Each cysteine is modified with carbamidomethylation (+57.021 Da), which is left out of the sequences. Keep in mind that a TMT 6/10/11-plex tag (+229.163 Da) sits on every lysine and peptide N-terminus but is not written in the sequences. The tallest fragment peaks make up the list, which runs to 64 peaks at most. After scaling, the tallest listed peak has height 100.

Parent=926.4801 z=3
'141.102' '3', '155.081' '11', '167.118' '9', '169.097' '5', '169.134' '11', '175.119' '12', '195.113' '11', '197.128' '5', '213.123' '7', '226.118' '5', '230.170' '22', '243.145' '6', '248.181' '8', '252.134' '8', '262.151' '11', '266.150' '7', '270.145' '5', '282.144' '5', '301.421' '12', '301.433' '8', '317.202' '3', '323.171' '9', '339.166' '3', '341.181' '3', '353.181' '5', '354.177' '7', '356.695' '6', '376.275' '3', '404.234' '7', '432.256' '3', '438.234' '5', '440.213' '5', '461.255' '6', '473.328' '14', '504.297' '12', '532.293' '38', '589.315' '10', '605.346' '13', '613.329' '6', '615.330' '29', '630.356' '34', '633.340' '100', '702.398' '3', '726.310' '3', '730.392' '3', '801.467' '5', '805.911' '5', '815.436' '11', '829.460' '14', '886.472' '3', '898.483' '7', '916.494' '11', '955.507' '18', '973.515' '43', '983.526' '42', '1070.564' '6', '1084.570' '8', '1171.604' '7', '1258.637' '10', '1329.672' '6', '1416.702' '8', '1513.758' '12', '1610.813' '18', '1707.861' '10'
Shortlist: {"SSGATPVSGPPPPSASSTPAGQPTAVSR": "99%"}
Modifications: only the fixed ones | Calculated monoisotopic mass: 2776.4194 Da | Explained intensity: 88% | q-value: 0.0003 | Species: Mus musculus
Peak labels: 141.102 (internal PA-CO) | 155.081 (internal GP) | 167.118 (internal PP-CO) | 169.097 (internal PA) | 169.134 (internal PV-CO) | 175.119 (y1) | 195.113 (internal PP) | 197.128 (internal PV) | 226.118 (internal QP) | 230.170 (cleaved tag) | 252.134 (internal GPP) | 262.151 (y2) | 270.145 (internal ATP) | 282.144 (internal PPS) | 317.202 (b1) | 339.166 (internal SGPP) | 341.181 (internal PVSG) | 353.181 (internal PPSA) | 354.177 (internal PAGQ) | 404.234 (b2) | 432.256 (y4) | 438.234 (internal PVSGP) | 440.213 (internal PPSAS) | 461.255 (b3) | 504.297 (a4) | 532.293 (b4) | 605.346 (a5) | 613.329 (y6-NH3) | 615.330 (b5-H2O) | 630.356 (y6) | 633.340 (b5) | 702.398 (a6) | 730.392 (b6) | 801.467 (a7) | 805.911 (y17^2) | 815.436 (y8) | 829.460 (b7) | 886.472 (y9) | 898.483 (b8-H2O) | 916.494 (b8) | 955.507 (b9-H2O) | 973.515 (b9) | 983.526 (y10) | 1070.564 (b10) | 1084.570 (y11) | 1171.604 (y12) | 1258.637 (y13) | 1329.672 (y14) | 1416.702 (y15) | 1513.758 (y16) | 1610.813 (y17) | 1707.861 (y18)

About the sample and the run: The biological material was derived from Mus musculus. The proteins underwent trypsin digestion. Peptides were fragmented with HCD and the spectra were recorded on Q Exactive HF.